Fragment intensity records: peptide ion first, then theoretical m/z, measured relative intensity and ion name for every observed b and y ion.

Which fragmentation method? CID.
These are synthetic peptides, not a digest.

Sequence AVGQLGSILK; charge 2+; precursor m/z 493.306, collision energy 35
147.113	3	y1
171.113	21	b2
228.134	2	b3
260.197	5	y2
356.193	9	b4
373.281	3	y3
379.742	2	y7 2+
408.253	8	y8 2+
457.787	7	y9 2+
460.313	8	y4
469.277	20	b5
517.334	45	y5
526.298	3	b6
613.330	2	b7
630.419	31	y6
726.414	3	b8
758.477	5	y7
815.499	100	y8
839.499	11	b9

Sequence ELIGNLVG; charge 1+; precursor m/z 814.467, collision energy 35
356.218	4	b3
459.256	6	y5
527.282	14	b5
572.340	26	y6
640.366	70	b6
739.435	100	b7

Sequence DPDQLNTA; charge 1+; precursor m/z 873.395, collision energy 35
328.114	2	b3
456.173	14	b4
546.288	4	y5
569.257	57	b5
661.315	2	y6
683.299	39	b6
758.368	6	y7
784.347	100	b7

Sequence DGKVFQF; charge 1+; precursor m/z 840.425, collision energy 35
294.145	4	y2
301.151	9	b3
400.219	60	b4
441.213	6	y3
540.282	3	y4
547.287	74	b5
668.377	7	y5
675.346	100	b6
725.398	51	y6

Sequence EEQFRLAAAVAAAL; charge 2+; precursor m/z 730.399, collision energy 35
345.213	8	y4
444.282	4	y5
508.762	2	b9 2+
515.319	2	y6
537.327	2	y11 2+
558.296	9	b10 2+
586.356	2	y7
593.814	27	b11 2+
601.356	6	y12 2+
629.333	100	b12 2+
657.393	2	y8
664.852	2	b13 2+
665.878	3	y13 2+
690.321	2	b5
803.405	2	b6
874.442	5	b7
945.479	5	b8
1016.516	12	b9
1115.584	28	b10
1186.621	5	b11
1257.659	4	b12

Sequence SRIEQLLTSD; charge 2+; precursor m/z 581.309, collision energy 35
221.077	28	y2
244.140	1	b2
322.124	41	y3
357.224	2	b3
364.208	1	b6 2+
420.751	7	b7 2+
435.209	19	y4
471.274	21	b8 2+
486.267	8	b4
514.790	20	b9 2+
548.293	11	y5
614.326	11	b5
676.351	5	y6
727.410	29	b6
840.494	100	b7
918.478	3	y8
941.541	55	b8
1028.573	2	b9

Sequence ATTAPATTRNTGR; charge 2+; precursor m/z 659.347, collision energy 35
232.140	7	y2
274.140	9	b3
333.188	9	y3
345.177	9	b4
403.217	6	y7 2+
438.736	3	y8 2+
442.230	2	b5
447.231	30	y4
487.262	100	y9 2+
513.267	1	b6
522.781	60	y10 2+
543.781	4	b11 2+
572.291	2	b12 2+
573.305	53	y11 2+
603.332	6	y5
614.314	9	b7
623.829	34	y12 2+
704.380	5	y6
715.362	1	b8
805.427	11	y7
871.463	18	b9
876.465	10	y8
973.517	56	y9
985.506	12	b10
1044.554	5	y10
1086.554	9	b11
1143.575	48	b12
1145.602	5	y11

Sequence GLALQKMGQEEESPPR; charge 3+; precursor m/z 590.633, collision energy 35
171.113	3	b2
175.119	1	y1
185.116	1	y3 2+
242.150	22	b3
272.172	4	y2
355.234	14	b4
357.674	2	y6 2+
369.224	32	y3
422.196	4	y7 2+
456.257	53	y4
464.258	5	b9 2+
483.293	13	b5
486.225	4	y8 2+
514.736	11	y9 2+
528.779	18	b10 2+
580.256	15	y10 2+
585.299	15	y5
611.388	4	b6
644.304	51	y11 2+
657.822	46	b12 2+
701.338	33	b13 2+
708.333	94	y12 2+
714.342	16	y6
742.428	8	b7
764.875	70	y13 2+
798.390	1	b15 2+
799.449	5	b8
800.393	100	y14 2+
843.384	7	y7
856.935	2	y15 2+
927.508	7	b9
1056.551	2	b10

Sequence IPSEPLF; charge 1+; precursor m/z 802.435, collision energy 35
279.170	9	y2
298.176	7	b3
376.223	100	y3
427.219	97	b4
505.266	6	y4
524.271	9	b5
592.298	11	y5
637.356	55	b6

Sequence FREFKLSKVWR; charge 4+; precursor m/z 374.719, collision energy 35
175.119	3	y1
217.113	2	b3 2+
230.637	13	y3 2+
263.497	2	y6 3+
290.648	1	b4 2+
294.684	4	y4 2+
303.504	10	b7 3+
304.177	6	b2
306.196	4	y7 3+
338.200	18	y5 2+
346.203	6	b8 3+
354.695	4	b5 2+
355.219	100	y8 3+
361.198	35	y2
394.742	38	y6 2+
398.233	2	y9 3+
411.237	5	b6 2+
433.219	31	b3
441.252	7	b10 3+
450.266	5	y10 3+
454.753	8	b7 2+
458.790	8	y7 2+
460.267	15	y3
518.801	30	b8 2+
580.288	11	b4
588.362	2	y4
596.846	2	y9 2+
675.394	2	y5
708.383	3	b5
821.467	1	b6

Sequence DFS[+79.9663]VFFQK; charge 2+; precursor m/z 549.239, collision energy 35
263.103	45	b2
275.171	13	y2
285.158	2	y4 2+
418.191	12	y6 2+
422.240	52	y3
430.101	23	b3
491.725	43	y7 2+
529.169	47	b4
569.308	85	y4
668.377	30	y5
676.238	18	b5
823.306	10	b6
835.375	100	y6
951.365	7	b7